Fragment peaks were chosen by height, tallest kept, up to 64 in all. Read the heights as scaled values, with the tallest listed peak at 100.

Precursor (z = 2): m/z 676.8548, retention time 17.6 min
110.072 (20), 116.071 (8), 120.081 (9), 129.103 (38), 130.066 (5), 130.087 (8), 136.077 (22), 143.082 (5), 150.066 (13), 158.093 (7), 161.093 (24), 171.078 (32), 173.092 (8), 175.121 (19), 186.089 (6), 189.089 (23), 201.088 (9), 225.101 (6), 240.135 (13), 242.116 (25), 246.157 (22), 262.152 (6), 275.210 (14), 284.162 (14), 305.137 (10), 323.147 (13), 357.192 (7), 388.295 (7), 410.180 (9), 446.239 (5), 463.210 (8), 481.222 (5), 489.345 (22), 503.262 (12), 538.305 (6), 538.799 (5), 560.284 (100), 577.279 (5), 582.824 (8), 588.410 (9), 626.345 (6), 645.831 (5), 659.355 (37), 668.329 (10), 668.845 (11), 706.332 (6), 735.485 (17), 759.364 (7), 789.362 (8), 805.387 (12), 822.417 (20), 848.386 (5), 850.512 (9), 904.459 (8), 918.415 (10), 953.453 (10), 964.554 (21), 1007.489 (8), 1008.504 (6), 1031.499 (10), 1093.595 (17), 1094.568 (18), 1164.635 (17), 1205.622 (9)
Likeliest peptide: TSAENDFVTIKK - secure
Mods: none
Formula: C59H97N15O21
Precursor error: -2.4 ppm
Intensity explained: 36%
Backbone bonds with an ion: 10 of 11
Species: Mus musculus
Precursor neutral mass: 1351.695 Da
Annotated peaks:
110.072 20 none
116.071 8 none
120.081 9 F immonium
129.103 38 y(1)-H2O+
130.066 5 none
130.087 8 y(1)-NH3+
136.077 22 none
143.082 5 none
150.066 13 none
158.093 7 none
161.093 24 a(2)+
171.078 32 b(2)-H2O+
173.092 8 none
175.121 19 none
186.089 6 none
189.089 23 b(2)+
201.088 9 none
225.101 6 none
240.135 13 none
242.116 25 b(3)-H2O+
246.157 22 none
262.152 6 none
275.210 14 y(2)+
284.162 14 none
305.137 10 none
323.147 13 none
357.192 7 none
388.295 7 y(3)+
410.180 9 none
446.239 5 none
463.210 8 none
481.222 5 none
489.345 22 y(4)+
503.262 12 none
538.305 6 y(9)-H2O++
538.799 5 none
560.284 100 none
577.279 5 none
582.824 8 y(10)++
588.410 9 y(5)+
626.345 6 y(11)++
645.831 5 none
659.355 37 none
668.329 10 none
668.845 11 none
706.332 6 none
735.485 17 y(6)+
759.364 7 none
789.362 8 none
805.387 12 none
822.417 20 none
848.386 5 none
850.512 9 y(7)+
904.459 8 none
918.415 10 none
953.453 10 none
964.554 21 y(8)+
1007.489 8 none
1008.504 6 none
1031.499 10 none
1093.595 17 y(9)+
1094.568 18 none
1164.635 17 y(10)+
1205.622 9 none

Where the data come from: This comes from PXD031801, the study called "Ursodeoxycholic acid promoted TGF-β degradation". Sample origin: Mus musculus. The study asks how ursodeoxycholic acid lowers TGF-β1 protein via the TGR5-cAMP-PKA axis. Immunoprecipitates from HEK293T cells overexpressing TGF-β1, with or without PKA catalytic subunit (PRKACA), were analysed by LC-MS/MS. The aim was to find interacting proteins and Ser/Thr phosphorylation sites of TGF-β1. The proteins underwent trypsin digestion. Instrument: Orbitrap Fusion Lumos (fragmentation by HCD).